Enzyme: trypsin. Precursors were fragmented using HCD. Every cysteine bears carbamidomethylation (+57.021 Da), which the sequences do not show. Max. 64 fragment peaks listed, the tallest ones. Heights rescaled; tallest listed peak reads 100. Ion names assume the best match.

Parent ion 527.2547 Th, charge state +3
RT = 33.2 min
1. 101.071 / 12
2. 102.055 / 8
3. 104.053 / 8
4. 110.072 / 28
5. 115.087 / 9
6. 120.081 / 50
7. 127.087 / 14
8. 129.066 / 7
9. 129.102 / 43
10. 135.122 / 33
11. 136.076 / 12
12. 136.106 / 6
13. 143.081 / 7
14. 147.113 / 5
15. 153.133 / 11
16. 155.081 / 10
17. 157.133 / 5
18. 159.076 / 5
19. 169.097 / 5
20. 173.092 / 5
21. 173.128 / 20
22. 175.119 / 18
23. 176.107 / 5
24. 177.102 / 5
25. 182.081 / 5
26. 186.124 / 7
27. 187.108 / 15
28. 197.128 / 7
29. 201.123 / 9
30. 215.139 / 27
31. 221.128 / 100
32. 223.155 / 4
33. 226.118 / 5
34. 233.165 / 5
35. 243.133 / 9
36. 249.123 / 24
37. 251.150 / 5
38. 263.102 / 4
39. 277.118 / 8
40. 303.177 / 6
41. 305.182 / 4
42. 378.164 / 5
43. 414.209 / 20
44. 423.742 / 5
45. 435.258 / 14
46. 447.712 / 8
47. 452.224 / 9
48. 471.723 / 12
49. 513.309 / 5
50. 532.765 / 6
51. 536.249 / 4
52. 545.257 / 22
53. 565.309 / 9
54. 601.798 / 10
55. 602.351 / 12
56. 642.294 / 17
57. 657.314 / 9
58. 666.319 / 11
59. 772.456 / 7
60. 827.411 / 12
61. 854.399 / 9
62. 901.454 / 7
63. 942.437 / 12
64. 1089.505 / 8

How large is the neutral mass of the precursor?
The expression (m/z − 1.00728) × 3 evaluates to 1578.742 Da.

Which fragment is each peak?
175.119 y_1 | 303.177 y_2 | 642.294 y_5 | 827.411 y_7 | 414.209 y_7 2+ | 942.437 y_8 | 471.723 y_8 2+ | 1089.505 y_9 | 545.257 y_9 2+ | 601.798 y_10 2+ | 666.319 y_11 2+ | 249.123 b_2 | 378.164 b_3 | 536.249 y_9-H2O 2+ | 657.314 y_11-H2O 2+ | 221.128 a_2 | 186.124 GK internal | 215.139 EI-CO internal | 243.133 EI internal | 263.102 FD internal | 277.118 FE internal | 101.071 imm. Q | 102.055 imm. E | 110.072 imm. H | 120.081 imm. F

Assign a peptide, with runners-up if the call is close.
1. TFEIFDGKDSHQR, probability 0.99

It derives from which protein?
Myomesin 2 (Myom2, Q14BI5), residues 1302 to 1314.

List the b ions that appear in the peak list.
b2 and b3.